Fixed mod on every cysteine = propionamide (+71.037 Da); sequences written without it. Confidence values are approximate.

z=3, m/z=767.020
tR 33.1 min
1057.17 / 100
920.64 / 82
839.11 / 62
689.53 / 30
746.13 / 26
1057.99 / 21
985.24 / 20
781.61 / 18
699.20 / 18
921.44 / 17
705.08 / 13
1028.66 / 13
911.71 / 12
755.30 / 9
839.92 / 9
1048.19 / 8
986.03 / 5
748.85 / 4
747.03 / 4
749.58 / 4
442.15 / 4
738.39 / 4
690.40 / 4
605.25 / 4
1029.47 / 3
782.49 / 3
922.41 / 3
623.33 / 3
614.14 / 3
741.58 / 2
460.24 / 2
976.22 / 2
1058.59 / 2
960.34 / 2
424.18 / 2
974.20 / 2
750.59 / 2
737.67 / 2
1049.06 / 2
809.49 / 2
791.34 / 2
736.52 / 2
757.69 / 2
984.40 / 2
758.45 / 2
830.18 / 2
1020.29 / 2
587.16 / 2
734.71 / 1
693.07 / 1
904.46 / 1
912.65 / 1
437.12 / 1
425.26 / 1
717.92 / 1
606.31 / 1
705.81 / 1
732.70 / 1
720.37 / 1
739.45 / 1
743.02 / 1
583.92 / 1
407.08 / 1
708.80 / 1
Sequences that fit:
* SVGSEYN[+0.9840]ALPNAEEKQNYER (75%)
* SVGSEYNALPN[+0.9840]AEEKQNYER (5%)
* SVGSEYNALPNAEEKQN[+0.9840]YER (5%)
The fragments leave the site open.
Observed mass: 2298.038 Da
Peak assignments under the best match: b5-H2O 442.15, b5 460.24, b6-H2O 605.25, b6-H2O isotope 606.31, b6 623.33, y11^2 689.53, y18-H2O^3 699.20, y18^3 705.08, b7 738.39, b7 isotope 739.45, y12^2 746.13, y13^2 781.61, y14^2 839.11, y15-H2O^2 911.71, y15^2 920.64, y16^2 985.24, y17^2 1028.66, y18^2 1057.17

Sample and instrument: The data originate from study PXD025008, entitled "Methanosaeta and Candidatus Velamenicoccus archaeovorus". Sample conditions: run type: fraction series; organism: Methanosaeta and Candidatus Velamenicoccus archaeovorus (enrichment culture); material: cells; medium: methanogenic medium with limonene as carbon source; fraction: gel slice 10. Digest: trypsin. Run on LTQ Orbitrap Velos, fragmented with CID. Fragment tolerance: 0.5 m/z.